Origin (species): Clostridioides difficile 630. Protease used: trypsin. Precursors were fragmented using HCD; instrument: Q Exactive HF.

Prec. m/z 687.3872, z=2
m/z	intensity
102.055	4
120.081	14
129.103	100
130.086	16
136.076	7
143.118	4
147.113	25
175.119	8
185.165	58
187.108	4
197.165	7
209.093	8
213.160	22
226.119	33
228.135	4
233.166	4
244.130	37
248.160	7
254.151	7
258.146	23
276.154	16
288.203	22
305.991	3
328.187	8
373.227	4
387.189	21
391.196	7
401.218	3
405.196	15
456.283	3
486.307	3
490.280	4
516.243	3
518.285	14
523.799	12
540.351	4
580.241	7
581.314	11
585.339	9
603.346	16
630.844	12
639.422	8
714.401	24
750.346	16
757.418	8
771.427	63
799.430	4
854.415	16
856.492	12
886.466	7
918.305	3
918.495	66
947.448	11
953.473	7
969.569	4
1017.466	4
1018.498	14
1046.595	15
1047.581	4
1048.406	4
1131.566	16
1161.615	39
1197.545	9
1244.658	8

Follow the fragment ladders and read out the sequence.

The precursor at m/z 687.3872 with charge 2+ has a neutral mass of 1372.760 Da.

Start at 19.018 (water plus a proton) and follow the y series from the C-terminus:
y1 147.113: +128.095 = K
y2 276.154: +129.041 = E
y3 405.196: +129.042 = E
y4 518.285: +113.089 = L/I
y6 714.401: +196.116 = a gap consistent with P + V
y7 771.427: +57.026 = G
y8 918.495: +147.068 = F
y9 1046.595: +128.100 = K
y10 1161.615: +115.020 = D
Going from the last y ion to the whole peptide (MH+): 212.15 = a gap consistent with L/I + V

The b-ion series, read from the N-terminus, with a start of 1.007 (one proton):
b2 213.160: +212.153 = a gap consistent with L/I + V
b3 328.187: +115.027 = D
b4 456.283: +128.096 = K
b5 603.346: +147.063 = F
b7 757.418: +154.072 = a gap consistent with G + P
b8 856.492: +99.074 = V
b9 969.569: +113.077 = L/I
Taking water and the last b ion from MH+ leaves 386.19 = a gap of unknown composition

From b 757.418, y 714.401 and the neutral mass: 97.04 = P

Result: [212.153]DKFGPVLEEK, incomplete where a mass is shown. I and L are not distinguished.

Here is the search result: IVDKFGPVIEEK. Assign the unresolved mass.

IV weighs 212.152, for the gap of 212.153.
Peptide mass: 1372.760 Da (calculated).

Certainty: 99%
Assignments: 147.113 y1, 276.154 y2, 405.196 y3, 518.285 y4, 714.401 y6, 771.427 y7, 918.495 y8, 1046.595 y9, 523.799 y9++, 1161.615 y10, 581.314 y10++, 630.844 y11++, 213.160 b2, 328.187 b3, 456.283 b4, 603.346 b5, 757.418 b7, 856.492 b8, 969.569 b9, 129.103 y1-H2O, 130.086 y1-NH3, 258.146 y2-H2O, 387.189 y3-H2O, 585.339 b5-H2O, 185.165 a2, 244.130 DK internal, 254.151 GPV internal, 391.196 DKF internal, 401.218 FGPV internal, 102.055 E immonium, 120.081 F immonium